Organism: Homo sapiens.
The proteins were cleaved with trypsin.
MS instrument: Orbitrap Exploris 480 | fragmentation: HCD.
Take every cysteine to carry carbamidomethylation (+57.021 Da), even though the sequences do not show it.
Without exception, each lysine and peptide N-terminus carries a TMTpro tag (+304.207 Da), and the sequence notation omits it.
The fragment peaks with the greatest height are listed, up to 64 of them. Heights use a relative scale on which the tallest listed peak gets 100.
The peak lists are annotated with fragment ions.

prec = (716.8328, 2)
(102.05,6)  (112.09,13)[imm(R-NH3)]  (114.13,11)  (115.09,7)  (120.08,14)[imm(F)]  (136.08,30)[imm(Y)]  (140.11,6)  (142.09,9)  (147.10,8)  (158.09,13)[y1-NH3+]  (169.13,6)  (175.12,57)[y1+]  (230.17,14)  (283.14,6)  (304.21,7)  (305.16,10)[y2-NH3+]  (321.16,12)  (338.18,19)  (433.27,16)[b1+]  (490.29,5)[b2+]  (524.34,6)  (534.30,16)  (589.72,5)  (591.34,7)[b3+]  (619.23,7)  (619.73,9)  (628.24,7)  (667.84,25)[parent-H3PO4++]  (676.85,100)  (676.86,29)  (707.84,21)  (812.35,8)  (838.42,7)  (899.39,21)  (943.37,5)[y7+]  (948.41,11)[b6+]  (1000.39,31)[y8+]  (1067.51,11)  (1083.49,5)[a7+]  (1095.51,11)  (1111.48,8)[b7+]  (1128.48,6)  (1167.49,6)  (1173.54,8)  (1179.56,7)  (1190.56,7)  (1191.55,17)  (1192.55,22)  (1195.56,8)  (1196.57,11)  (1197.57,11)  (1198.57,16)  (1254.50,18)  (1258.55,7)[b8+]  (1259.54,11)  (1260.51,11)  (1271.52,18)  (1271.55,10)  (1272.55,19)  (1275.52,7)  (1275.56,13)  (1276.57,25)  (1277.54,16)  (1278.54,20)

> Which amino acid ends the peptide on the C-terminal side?
Residue: arginine (R).

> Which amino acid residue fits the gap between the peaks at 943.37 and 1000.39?
The spacing comes out at 57.02. That corresponds to glycine (G), residue mass 57.02.

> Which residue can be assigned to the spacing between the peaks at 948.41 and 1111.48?
Measured gap 163.07 versus residue mass 163.06: a match to tyrosine (Y).

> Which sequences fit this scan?
#1 QGTY[+79.9663]GGYFR (0.90)
#2 QGTYGGY[+79.9663]FR (0.05)
These differ only in where the modification sits.